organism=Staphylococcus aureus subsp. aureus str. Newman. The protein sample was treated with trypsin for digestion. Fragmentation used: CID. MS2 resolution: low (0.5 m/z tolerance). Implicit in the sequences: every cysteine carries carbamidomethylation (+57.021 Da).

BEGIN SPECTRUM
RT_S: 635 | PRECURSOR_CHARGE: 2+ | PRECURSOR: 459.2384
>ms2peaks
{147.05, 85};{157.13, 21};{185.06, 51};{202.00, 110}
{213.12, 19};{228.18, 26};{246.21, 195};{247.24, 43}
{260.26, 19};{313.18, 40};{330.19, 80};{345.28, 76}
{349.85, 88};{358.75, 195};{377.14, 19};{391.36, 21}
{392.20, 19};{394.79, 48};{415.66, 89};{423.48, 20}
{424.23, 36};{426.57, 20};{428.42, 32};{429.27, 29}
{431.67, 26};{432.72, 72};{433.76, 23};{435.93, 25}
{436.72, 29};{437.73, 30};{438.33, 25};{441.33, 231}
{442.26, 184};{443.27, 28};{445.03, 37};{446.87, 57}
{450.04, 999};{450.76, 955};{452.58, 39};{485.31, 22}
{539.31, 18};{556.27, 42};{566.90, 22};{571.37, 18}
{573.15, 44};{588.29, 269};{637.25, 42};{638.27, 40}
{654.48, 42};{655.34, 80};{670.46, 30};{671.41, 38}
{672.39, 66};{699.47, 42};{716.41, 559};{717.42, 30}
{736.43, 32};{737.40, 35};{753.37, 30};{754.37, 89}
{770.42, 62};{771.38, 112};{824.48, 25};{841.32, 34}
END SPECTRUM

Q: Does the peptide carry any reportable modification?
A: No, nothing to report.

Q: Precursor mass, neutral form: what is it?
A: Evaluating 2 × (m/z − 1.00728) gives 916.462 Da.

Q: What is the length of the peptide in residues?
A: It contains 8 residues.

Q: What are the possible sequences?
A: SNQQDVVK (prob. 0.99)

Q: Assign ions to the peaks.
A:
precursor-H2O++ 450.04
y6 716.41
y5 588.29
b4-NH3 441.33
y2 246.21
y6++ 358.75
b7 771.38
b2 202.00
b7-NH3 754.37
y7++ 415.66
y6-H2O++ 349.85
y1 147.05
b6-NH3 655.34
b3 330.19
y3 345.28
b6 672.39
b2-NH3 185.06
b5 573.15
y6-NH3 699.47
b5-NH3 556.27
b3-NH3 313.18
b7-H2O 753.37
y6 isotope 717.42
y2-H2O 228.18
y5-NH3 571.37

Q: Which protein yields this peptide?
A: Ferritin/DPS domain-containing protein (NWMN_2043, A0A0H3KI14), residues 2 to 9.

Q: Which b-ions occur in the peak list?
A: b2, b3, b5, b6 and b7.

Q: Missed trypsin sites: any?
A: Missed sites: 0.